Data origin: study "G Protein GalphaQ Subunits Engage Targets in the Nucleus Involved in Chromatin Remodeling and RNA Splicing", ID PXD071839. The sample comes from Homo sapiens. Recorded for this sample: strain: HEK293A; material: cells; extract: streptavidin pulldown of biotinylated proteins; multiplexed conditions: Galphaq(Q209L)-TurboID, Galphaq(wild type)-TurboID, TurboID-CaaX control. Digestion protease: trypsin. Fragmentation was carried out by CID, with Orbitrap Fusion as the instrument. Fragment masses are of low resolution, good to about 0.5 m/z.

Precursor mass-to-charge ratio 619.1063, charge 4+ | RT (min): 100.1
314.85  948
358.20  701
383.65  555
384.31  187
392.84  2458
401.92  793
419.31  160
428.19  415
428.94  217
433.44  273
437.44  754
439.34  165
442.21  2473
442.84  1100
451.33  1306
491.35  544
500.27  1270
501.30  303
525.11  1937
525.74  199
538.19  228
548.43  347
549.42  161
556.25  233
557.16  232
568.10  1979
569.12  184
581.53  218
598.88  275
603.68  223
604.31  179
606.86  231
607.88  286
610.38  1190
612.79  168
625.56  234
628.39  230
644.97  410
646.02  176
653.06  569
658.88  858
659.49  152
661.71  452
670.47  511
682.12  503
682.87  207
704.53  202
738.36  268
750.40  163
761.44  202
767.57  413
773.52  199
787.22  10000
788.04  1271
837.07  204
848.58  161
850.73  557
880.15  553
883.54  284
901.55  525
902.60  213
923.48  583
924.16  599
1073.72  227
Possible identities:
- (+304.21)-SVHSSVPLLN(+0.98)SK(+304.21)DPIDR (high)
Calculated monoisotopic mass: 2472.3833 Da
Intensity explained: 59%
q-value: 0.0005
Taxon: Homo sapiens
Observed mass: 2472.396 Da
Order taken from the database: S1-V2, S5-V6, P7-L8, S11-D13, P14-R17
Peak labels:
b3++: 314.85
b5-H2O++: 392.84
b6++: 451.33
b2+: 491.35
y4+: 500.27
y4+ 13C: 501.30
y11+++: 525.11
y7++: 568.10
b3-H2O+ or y14-H2O+++: 610.38
y8++: 625.56
b3+: 628.39
b13+++: 658.88
b10++: 670.47
y9++: 682.12
y11++: 787.22
y13++: 880.15
b6-H2O+: 883.54
b6+: 901.55
b6+ 13C: 902.60